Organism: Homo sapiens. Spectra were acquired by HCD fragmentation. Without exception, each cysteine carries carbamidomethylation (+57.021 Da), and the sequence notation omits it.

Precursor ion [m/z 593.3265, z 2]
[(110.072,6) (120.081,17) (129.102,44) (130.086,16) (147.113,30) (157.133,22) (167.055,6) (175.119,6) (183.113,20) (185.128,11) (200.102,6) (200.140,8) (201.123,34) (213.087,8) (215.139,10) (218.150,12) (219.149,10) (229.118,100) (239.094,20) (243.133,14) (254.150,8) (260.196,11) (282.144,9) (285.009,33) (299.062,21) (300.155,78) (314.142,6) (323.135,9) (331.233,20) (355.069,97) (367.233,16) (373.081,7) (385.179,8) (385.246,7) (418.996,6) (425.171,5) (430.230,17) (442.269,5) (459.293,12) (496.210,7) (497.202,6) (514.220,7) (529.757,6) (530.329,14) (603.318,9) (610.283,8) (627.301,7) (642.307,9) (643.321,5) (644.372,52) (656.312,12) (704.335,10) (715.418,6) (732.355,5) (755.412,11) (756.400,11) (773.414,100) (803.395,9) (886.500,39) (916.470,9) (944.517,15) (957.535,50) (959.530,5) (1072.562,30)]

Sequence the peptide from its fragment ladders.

Precursor neutral mass is 1184.638 Da (m/z 593.3265, charge state 2+).

The y ladder begins at 19.018 (water plus a proton) and is read from the C-terminus:
y1 147.113: +128.095 = K
y2 260.196: +113.083 = L/I
y3 331.233: +71.037 = A
y4 459.293: +128.060 = Q
y5 530.329: +71.036 = A
y6 644.372: +114.043 = N
y7 773.414: +129.042 = E
y8 886.500: +113.086 = L/I
y9 957.535: +71.035 = A
y10 1072.562: +115.027 = D
What is left from the last y ion to MH+: 113.08 = L/I

The b-ion series, read from the N-terminus, with a start of 1.007 (one proton):
b2 229.118: +228.111 = a mass that would fit D + L/I, or E + V, or M + P
b3 300.155: +71.037 = A

Sequence matched: LDALENAQAIK (theoretical mass 1184.640 Da). The masses do not tell L from I, so that choice is not read from the ladders.

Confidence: high
Peaks accounted for: y1 +K 147.113, y2 +I 260.196, y3 +A 331.233, y4 +Q 459.293, y5 +A 530.329, y6 +N 644.372, y7 +E 773.414, y8 +L 886.500, y9 +A 957.535, y10 +D 1072.562, b2 +LD 229.118, b3 +A 300.155, y1-H2O 129.102, y1-NH3 130.086, y4-NH3 442.269, b3-H2O 282.144, a2 201.123, internal-AL-CO 157.133, internal-AL 185.128, internal-AQ 200.102, internal-LE-CO 215.139, internal-LE 243.133